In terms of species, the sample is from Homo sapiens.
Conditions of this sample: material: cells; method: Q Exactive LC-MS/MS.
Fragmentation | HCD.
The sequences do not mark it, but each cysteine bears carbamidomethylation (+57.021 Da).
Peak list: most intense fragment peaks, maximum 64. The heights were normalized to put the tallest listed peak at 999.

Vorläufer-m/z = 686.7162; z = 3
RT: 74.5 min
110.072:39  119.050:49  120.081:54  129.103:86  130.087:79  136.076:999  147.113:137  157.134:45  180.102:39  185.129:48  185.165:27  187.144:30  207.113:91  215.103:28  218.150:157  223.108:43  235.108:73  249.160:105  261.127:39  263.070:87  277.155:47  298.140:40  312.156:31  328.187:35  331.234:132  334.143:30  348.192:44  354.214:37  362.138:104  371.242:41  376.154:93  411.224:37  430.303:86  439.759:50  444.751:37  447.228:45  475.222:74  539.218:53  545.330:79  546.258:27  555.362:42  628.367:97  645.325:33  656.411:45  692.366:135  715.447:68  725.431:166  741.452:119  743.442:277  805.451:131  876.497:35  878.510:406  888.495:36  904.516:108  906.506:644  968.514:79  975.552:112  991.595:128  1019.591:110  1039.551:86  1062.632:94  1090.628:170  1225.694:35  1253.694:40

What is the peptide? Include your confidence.
TLRLATSYIAYLM(ox)DVLAK
Conf.: 0.99

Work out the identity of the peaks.
mz,ion
147.113,y1
218.150,y2
331.234,y3
430.303,y4
545.330,y5
692.366,y6
805.451,y7
968.514,y8
1039.551,y9
371.242,b3
555.362,b5
656.411,b6
743.442,b7
906.506,b8
1019.591,b9
1090.628,b10
1253.694,b11
129.103,y1-H2O
130.087,y1-NH3
628.367,y6-CH4SO
741.452,y7-CH4SO
904.516,y8-CH4SO
975.552,y9-CH4SO
354.214,b3-NH3
725.431,b7-H2O
888.495,b8-H2O
444.751,b8-H2O++
187.144,a2
715.447,a7
878.510,a8
991.595,a9
1062.632,a10
1225.694,a11
157.134,internal-LA-CO
185.129,internal-LA
207.113,internal-AY-CO
215.103,internal-DV
235.108,internal-AY
249.160,internal-YI-CO
261.127,internal-LM(ox)
263.070,internal-M(ox)D
277.155,internal-YI
328.187,internal-DVL
348.192,internal-YIA
362.138,internal-M(ox)DV
376.154,internal-LM(ox)D
475.222,internal-LM(ox)DV
539.218,internal-YLM(ox)D
136.076,imm Y

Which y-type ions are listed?
y1, y2, y3, y4, y5, y6, y7, y8 and y9.

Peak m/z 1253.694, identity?
What appears at m/z 1253.694 is b11, namely the first 11 residues (TLRLATSYIAY), charge 1+.